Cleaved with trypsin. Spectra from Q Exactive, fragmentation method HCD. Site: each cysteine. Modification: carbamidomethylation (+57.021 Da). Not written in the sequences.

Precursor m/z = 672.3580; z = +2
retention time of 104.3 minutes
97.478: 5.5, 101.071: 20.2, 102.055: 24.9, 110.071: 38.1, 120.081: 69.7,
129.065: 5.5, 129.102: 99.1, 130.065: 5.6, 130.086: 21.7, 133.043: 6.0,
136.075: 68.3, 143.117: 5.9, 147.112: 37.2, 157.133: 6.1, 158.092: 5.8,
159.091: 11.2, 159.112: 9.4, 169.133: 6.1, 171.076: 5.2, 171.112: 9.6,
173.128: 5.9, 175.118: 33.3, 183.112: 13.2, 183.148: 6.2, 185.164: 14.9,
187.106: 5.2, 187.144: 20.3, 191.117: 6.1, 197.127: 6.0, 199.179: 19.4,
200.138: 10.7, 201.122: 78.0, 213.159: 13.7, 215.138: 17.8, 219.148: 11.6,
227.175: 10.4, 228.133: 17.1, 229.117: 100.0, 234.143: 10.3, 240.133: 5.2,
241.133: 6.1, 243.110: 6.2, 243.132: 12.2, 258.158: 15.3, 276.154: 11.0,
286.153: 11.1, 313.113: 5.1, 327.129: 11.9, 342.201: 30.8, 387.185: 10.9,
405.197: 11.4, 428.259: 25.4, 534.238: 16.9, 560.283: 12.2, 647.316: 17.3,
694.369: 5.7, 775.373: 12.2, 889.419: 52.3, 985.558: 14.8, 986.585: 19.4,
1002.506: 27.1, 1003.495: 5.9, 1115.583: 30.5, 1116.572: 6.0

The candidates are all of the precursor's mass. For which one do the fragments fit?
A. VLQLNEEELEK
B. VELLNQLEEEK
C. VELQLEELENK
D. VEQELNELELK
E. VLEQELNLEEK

It's B: VELLNQLEEEK.

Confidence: 0.99
Identified fragments: imm Q = 101.071 | imm E = 102.055 | y(1)-H2O = 129.102 | y(1)-NH3 = 130.086 | y(1) = 147.112 | a(2) = 201.122 | b(2) = 229.117 | y(2) = 276.154 | b(3) = 342.201 | y(3)-H2O = 387.185 | y(3) = 405.197 | y(4) = 534.238 | y(5) = 647.316 | y(6) = 775.373 | y(7) = 889.419 | y(8) = 1002.506 | y(9) = 1115.583